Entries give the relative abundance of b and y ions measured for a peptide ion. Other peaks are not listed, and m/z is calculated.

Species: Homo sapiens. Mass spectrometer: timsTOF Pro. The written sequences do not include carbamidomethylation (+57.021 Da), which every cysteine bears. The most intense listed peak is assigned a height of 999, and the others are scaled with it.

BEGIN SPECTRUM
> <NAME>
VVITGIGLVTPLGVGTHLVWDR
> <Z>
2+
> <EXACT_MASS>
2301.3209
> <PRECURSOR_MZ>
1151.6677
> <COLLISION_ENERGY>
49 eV
312.228|879 b(3)
470.297|749 b(5)
476.225|629 y(3)
575.294|999 y(4)
583.381|709 b(6)
640.403|100 b(7)
753.487|290 b(8)
825.437|210 y(6)
852.555|290 b(9)
926.484|400 y(7)
953.603|519 b(10)
983.506|210 y(8)
1082.574|609 y(9)
1349.732|120 y(12)
1450.780|480 y(13)
1549.849|130 y(14)
END SPECTRUM

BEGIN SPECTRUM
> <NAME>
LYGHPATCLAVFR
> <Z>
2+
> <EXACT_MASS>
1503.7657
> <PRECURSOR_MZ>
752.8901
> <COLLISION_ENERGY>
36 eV
471.235|975 b(4)
492.293|143 y(4)
568.288|595 b(5)
605.377|321 y(5)
639.325|904 b(6)
765.408|559 y(6)
866.455|440 y(7)
900.403|630 b(8)
937.492|606 y(8)
1013.487|262 b(9)
1034.545|535 y(9)
1171.604|999 y(10)
1228.625|131 y(11)
END SPECTRUM

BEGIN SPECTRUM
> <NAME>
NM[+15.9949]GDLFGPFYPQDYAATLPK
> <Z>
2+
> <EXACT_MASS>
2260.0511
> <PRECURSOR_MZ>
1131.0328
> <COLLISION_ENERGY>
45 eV
244.166|999 y(2)
357.250|210 y(3)
434.134|862 b(4)
458.297|505 y(4)
547.218|105 b(5)
600.372|652 y(6)
694.286|558 b(6)
751.308|284 b(7)
848.361|105 b(8)
1103.573|105 y(10)
1158.492|137 b(10)
1266.636|400 y(11)
END SPECTRUM

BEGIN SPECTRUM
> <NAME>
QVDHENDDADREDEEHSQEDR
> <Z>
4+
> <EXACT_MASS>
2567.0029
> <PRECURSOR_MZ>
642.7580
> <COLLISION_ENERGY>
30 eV
228.134|84 b(2)
386.173|839 y(6)++
419.188|420 y(3)
450.694|999 y(7)++
547.247|344 y(4)
634.279|982 y(5)
637.250|311 y(10)++
715.301|562 y(11)++
771.338|252 y(6)
808.333|201 y(13)++
838.333|185 b(7)
899.343|604 b(15)++
900.381|193 y(7)
1044.902|520 y(17)++
END SPECTRUM